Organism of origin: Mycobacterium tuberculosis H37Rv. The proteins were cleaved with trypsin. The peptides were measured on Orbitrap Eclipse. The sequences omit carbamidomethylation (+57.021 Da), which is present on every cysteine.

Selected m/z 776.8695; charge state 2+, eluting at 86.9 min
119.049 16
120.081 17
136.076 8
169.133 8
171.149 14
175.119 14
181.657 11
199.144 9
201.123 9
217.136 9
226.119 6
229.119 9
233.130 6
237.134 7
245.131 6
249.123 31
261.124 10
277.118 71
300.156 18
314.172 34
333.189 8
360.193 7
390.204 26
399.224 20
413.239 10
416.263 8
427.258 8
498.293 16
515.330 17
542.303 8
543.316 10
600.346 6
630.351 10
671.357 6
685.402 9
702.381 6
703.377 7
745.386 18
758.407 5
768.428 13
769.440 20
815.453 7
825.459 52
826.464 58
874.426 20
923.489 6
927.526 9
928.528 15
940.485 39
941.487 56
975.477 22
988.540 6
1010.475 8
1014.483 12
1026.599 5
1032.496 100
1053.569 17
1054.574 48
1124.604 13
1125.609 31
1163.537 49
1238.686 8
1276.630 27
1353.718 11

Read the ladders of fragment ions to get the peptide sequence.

The precursor has m/z 776.8695 and charge 2+, which gives a neutral mass of 1551.724 Da.

y ions in order from the C-terminus, measured from water plus a proton (19.018):
y1 175.119: +156.101 = R
y ion 416.263: +241.144 = a mass that would fit L/I + Q
y ion 515.330: +99.067 = V
y ion 630.351: +115.021 = D
y ion 745.386: +115.035 = D
y ion 874.426: +129.040 = E
y ion 975.477: +101.051 = T
y ion 1032.496: +57.019 = G
y ion 1163.537: +131.041 = M
y ion 1276.630: +113.093 = L/I
How far from the last y ion to MH+? 276.10 = a mass that would fit E + F

b series, read from the N-terminus, beginning at a proton (1.007):
b2 277.118: +276.111 = a mass that would fit E + F
b3 390.204: +113.086 = L/I

What the steps support is (276.111 Da)LMGTEDDV(241.144 Da)R; they leave the rest open. Any L could be I.

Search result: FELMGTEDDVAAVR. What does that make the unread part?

FE weighs 276.111, for the gap of 276.111.
AAV weighs 241.143, for the gap of 241.144.
Peptide mass: 1551.724 Da (calculated).

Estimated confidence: 0.99
Fragment matches: 175.12 is y1; 416.26 is y4; 515.33 is y5; 630.35 is y6; 745.39 is y7; 874.43 is y8; 975.48 is y9; 1032.50 is y10; 1163.54 is y11; 1276.63 is y12; 277.12 is b2; 390.20 is b3; 1014.48 is y10-H2O; 249.12 is a2; 120.08 is imm F
Likely interfering peptide: VVDLAIDGPAGPIGTR, 2+, precursor 775.93. Ions: 199.14 is b2; 314.17 is b3; 333.19 is y3; 427.26 is b4; 498.29 is b5; 600.35 is y6; 825.46 is y9; 940.49 is y10; 1053.57 is y11; 1124.60 is y12